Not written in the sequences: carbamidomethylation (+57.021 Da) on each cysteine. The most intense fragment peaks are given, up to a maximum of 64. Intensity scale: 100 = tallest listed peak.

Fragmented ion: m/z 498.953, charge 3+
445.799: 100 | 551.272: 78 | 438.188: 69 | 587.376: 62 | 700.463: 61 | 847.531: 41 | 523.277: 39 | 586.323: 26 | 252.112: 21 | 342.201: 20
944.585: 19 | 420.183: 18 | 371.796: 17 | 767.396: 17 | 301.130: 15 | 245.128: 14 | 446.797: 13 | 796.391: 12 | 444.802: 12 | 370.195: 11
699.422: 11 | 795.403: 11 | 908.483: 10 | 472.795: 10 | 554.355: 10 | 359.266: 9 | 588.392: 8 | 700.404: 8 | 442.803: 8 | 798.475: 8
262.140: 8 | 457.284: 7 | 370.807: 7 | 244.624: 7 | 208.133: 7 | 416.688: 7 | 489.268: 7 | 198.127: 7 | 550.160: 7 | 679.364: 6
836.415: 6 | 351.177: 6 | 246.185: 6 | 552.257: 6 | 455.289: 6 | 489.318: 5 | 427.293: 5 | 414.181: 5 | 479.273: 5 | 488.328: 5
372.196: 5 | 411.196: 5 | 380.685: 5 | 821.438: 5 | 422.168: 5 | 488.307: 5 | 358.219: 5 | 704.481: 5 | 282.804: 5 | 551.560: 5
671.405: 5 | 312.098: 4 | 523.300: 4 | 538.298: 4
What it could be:
- HNWLPFIVELVK: 99%
Molecular formula: C74H111N17O16
Calculated monoisotopic mass: 1493.8395 Da
Intensity explained: 59%
Bonds covered: 9 of 11
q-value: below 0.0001
Precursor neutral mass: 1493.837 Da
Residues whose order the peaks leave open: H1-N2, V11-K12
Assignments:
245.128	int PF
246.185	y2
252.112	b2
301.130	int NW
342.201	int IVE
359.266	y3
420.183	b3-H2O
438.188	b3
455.289	int IVEL
457.284	int PFIV
472.795	y8++
488.307	y4
523.277	a4
551.272	b4
586.323	int PFIVE
587.376	y5
700.463	y6
767.396	a6
795.403	b6
847.531	y7
908.483	b7
944.585	y8

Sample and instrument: Organism of origin: Adineta vaga. The sample: material: whole animal soluble protein extract. The proteins had been digested by trypsin. For these measurements the instrument was timsTOF Pro.